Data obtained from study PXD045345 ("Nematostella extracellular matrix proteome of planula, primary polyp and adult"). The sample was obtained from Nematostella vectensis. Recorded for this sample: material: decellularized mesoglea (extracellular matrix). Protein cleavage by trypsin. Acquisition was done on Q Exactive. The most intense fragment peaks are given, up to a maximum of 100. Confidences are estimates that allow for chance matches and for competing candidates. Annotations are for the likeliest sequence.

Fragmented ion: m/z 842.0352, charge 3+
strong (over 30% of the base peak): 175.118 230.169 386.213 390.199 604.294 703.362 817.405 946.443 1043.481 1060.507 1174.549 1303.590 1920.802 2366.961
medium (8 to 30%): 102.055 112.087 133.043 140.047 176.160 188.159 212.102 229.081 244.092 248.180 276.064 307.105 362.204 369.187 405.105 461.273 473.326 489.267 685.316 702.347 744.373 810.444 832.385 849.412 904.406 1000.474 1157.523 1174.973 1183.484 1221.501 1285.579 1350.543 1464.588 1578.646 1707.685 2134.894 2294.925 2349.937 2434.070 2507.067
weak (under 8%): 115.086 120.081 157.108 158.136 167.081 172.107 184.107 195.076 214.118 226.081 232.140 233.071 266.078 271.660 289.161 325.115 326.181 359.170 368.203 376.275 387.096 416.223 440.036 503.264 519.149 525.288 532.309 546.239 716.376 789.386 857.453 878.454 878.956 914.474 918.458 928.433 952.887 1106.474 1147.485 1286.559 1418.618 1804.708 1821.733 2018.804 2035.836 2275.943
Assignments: 102.055 (imm E), 112.087 (imm R-NH3), 120.081 (imm F), 133.043 (imm C(cam)), 157.108 (y1-H2O), 175.118 (y1), 184.107 (int(NP-CO)), 212.102 (int(NP)), 214.118 (int(VN)), 226.081 (int(NE-H2O)), 230.169 (intact tag), 232.140 (y2), 244.092 (int(NE)), 271.660 (y5++), 276.064 (int(C[Carbamidomethyl]D)), 289.161 (y3), 359.170 (int(PNF)), 362.204 (a1), 368.203 (y4-H2O), 369.187 (y4-NH3), 386.213 (y4), 387.096 (int(EC[Carbamidomethyl]D-H2O)), 390.199 (b1), 405.105 (int(EC[Carbamidomethyl]D)), 461.273 (a2), 489.267 (b2), 519.149 (int(NEC[Carbamidomethyl]D)), 525.288 (y5-NH3), 604.294 (b3), 685.316 (y6-NH3), 702.347 (y6), 703.362 (b4), 817.405 (b5), 832.385 (y7-NH3), 849.412 (y7), 928.433 (b6-H2O), 946.443 (b6), 1043.481 (y9-NH3), 1060.507 (y9), 1106.474 (b7), 1157.523 (y10-NH3), 1174.549 (y10), 1221.501 (b8), 1285.579 (y11-H2O), 1286.559 (y11-NH3), 1303.590 (y11), 1350.543 (b9), 1418.618 (y12), 1464.588 (b10), 1578.646 (y13), 1707.685 (y14), 1804.708 (y15-NH3), 1821.733 (y15), 1920.802 (y16), 2018.804 (y17-NH3), 2035.836 (y17), 2134.894 (y18), 2275.943 (b17-NH3)
Candidate: [TMT6plex]-C[Carbamidomethyl]VDVNEC[Carbamidomethyl]DENPNFC[Carbamidomethyl]RPGGR
Confidence: firm, 99%
Elemental formula: C98[13C]4H159N32[15N]O36S3 | Calculated mass: 2523.0892 Da | Explained intensity: 74% | Bonds covered: 17 of 18 | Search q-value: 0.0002 | Measured neutral mass: 2523.084 Da | Residues whose order the peaks leave open: P11-N12